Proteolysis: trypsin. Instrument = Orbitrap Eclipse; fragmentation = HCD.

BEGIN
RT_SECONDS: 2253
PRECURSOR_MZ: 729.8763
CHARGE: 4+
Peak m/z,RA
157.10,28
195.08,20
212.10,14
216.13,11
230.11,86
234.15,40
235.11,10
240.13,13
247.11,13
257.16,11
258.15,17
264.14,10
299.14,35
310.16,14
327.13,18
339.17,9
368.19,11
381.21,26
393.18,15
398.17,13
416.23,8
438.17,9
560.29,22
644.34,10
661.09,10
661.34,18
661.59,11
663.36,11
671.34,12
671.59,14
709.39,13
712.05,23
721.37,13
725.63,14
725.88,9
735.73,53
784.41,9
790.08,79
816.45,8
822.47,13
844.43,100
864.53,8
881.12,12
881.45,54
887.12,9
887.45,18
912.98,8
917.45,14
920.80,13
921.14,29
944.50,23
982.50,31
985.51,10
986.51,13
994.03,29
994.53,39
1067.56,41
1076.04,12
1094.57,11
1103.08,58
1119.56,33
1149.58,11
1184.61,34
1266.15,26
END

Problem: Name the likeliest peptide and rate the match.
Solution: GVTQYYAFVQERQKVHC[Carbamidomethyl]LNTLFSK 0.99

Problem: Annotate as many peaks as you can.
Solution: y2 234.15, y3 381.21, y6 709.39, y7 822.47, y8 982.50, y9 1119.56, y9^2+ 560.29, y15^2+ 944.50, y16^2+ 994.03, y17^2+ 1067.56, y17^3+ 712.05, y18^2+ 1103.08, y18^3+ 735.73, y19^2+ 1184.61, y19^3+ 790.08, y20^2+ 1266.15, y20^3+ 844.43, y21^3+ 887.12, y22^3+ 920.80, b2 157.10, b3 258.15, y2-18 216.13, y16-17^2+ 985.51, y18-17^2+ 1094.57, b3-18 240.13, b4-18 368.19, precursor-17^4+ 725.63, int. TQ-18 212.10, int. TQ 230.11, int. YA 235.11, int. QK 257.16, int. YY-28 299.14, int. YY 327.13, int. TQY 393.18, int. YYA 398.17, precursor-17^4+ 13C 725.88, y21^3+ 13C 887.45, y22^3+ 13C 921.14, y16^2+ 13C 994.53

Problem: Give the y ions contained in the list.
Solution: y2, y3, y6, y7, y8, y9, y15, y16, y17, y18, y19, y20, y21 and y22.